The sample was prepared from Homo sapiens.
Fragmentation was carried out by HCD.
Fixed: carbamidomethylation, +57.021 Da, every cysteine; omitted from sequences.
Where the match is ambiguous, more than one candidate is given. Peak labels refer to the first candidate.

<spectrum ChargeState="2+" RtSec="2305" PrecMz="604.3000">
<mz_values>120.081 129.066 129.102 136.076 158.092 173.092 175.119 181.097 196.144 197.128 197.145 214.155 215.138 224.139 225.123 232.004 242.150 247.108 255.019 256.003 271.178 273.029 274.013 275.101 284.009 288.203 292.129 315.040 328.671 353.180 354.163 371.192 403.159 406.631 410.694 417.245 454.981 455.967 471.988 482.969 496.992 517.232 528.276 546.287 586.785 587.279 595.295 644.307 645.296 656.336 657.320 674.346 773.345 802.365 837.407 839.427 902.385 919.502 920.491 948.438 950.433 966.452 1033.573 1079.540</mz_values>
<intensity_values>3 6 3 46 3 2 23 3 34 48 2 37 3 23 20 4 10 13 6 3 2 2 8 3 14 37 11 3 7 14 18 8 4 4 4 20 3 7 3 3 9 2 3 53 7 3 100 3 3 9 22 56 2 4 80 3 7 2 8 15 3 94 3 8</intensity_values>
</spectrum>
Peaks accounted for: 175.119 [y1 +R], 288.203 [y2 +L], 417.245 [y3 +E], 546.287 [y4 +E], 674.346 [y5 +Q], 837.407 [y6 +Y], 966.452 [y7 +E], 1079.540 [y8 +L], 242.150 [b2 +QL], 371.192 [b3 +E], 158.092 [y1-NH3], 271.178 [y2-NH3], 528.276 [y4-H2O], 656.336 [y5-H2O], 657.320 [y5-NH3], 328.671 [y5-H2O(2+)], 410.694 [y6-NH3(2+)], 948.438 [y7-H2O], 224.139 [b2-H2O], 225.123 [b2-NH3], 353.180 [b3-H2O], 354.163 [b3-NH3], 517.232 [b4-NH3], 644.307 [b5-H2O], 773.345 [b6-H2O], 902.385 [b7-H2O], 214.155 [a2], 595.295 [parent-H2O(2+)], 292.129 [internal YQ], 136.076 [Imm-Y]
Peptide: QLEYQEELR
Posterior probability: 99%
Runners-up: none found
Chemical formula: C52H82N14O19
Calculated monoisotopic mass: 1206.5881 Da
Matched intensity: 76%
Measured neutral mass: 1206.585 Da
Residues whose order the peaks leave open: none